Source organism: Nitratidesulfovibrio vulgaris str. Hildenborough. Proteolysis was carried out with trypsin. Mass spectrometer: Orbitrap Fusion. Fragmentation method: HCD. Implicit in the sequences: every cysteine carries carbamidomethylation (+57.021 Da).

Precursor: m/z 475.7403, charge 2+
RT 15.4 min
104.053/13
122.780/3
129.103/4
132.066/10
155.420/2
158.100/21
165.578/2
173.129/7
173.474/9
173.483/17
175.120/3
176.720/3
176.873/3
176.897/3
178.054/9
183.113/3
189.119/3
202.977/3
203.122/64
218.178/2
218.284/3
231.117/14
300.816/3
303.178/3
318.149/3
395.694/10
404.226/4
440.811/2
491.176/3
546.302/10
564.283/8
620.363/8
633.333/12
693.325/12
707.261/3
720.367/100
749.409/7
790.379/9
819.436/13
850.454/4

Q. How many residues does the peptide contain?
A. The peptide has 10 residues.

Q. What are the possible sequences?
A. MVSSAATGAR
Confidence in the match: 99%

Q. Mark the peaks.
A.
104.053  M immonium
175.120  y1
203.122  a2
231.117  b2
303.178  y3
318.149  b3
404.226  y4
546.302  y6
633.333  y7
720.367  y8
819.436  y9

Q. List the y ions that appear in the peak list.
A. y1, y3, y4, y6, y7, y8 and y9.

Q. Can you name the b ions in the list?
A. b2 and b3.

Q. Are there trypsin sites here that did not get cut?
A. Missed cleavages: none.